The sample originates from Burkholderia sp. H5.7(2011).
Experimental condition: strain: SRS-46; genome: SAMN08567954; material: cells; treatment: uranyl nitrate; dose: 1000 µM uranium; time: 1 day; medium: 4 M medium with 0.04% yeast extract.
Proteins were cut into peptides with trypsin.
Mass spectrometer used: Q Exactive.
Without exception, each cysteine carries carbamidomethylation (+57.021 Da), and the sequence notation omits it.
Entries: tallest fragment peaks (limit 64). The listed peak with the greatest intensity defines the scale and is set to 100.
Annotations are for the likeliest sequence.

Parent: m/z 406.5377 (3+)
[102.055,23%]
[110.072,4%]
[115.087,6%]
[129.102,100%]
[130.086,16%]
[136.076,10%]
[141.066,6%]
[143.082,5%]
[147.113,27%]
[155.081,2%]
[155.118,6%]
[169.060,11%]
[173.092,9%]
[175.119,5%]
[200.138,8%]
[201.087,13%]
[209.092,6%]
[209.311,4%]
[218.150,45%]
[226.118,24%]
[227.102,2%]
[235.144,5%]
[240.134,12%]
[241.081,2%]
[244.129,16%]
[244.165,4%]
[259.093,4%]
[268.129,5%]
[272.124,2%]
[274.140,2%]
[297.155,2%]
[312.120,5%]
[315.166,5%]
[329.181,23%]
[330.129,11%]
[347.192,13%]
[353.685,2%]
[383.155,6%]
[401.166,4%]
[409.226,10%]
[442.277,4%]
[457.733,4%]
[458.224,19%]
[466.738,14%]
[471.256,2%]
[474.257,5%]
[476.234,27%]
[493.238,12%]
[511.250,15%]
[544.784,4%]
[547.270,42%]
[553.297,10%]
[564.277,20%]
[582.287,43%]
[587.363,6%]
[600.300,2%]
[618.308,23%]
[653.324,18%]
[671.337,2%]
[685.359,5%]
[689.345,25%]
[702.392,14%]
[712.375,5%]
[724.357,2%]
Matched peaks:
147.113: y1
218.150: y2
347.192: y3
476.234: y4
547.270: y5
274.140: y5 2+
618.308: y6
689.345: y7
409.226: y8 2+
466.738: y9 2+
544.784: y11 2+
401.166: b4
600.300: b6
671.337: b7
129.102: y1-H2O
130.086: y1-NH3
200.138: y2-H2O
329.181: y3-H2O
458.224: y4-H2O
457.733: y9-H2O 2+
169.060: b2-H2O
268.129: b3-H2O
383.155: b4-H2O
511.250: b5-H2O
582.287: b6-H2O
653.324: b7-H2O
724.357: b8-H2O
102.055: a1
115.087: internal AA-CO
143.082: internal AA
173.092: internal AE-CO
201.087: internal AE
241.081: internal EE-H2O
244.129: internal DK
259.093: internal EE
272.124: internal GVD
312.120: internal AEE-H2O
315.166: internal DKA
330.129: internal AEE
Leading candidate: EGVDKAAAEEAK (very strong, 99%)
Modifications: none
Chemical formula: C50H84N14O21
Cleavages seen: 10 of 11
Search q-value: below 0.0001
Precursor neutral mass: 1216.591 Da
Stretches of unproven order: G2-V3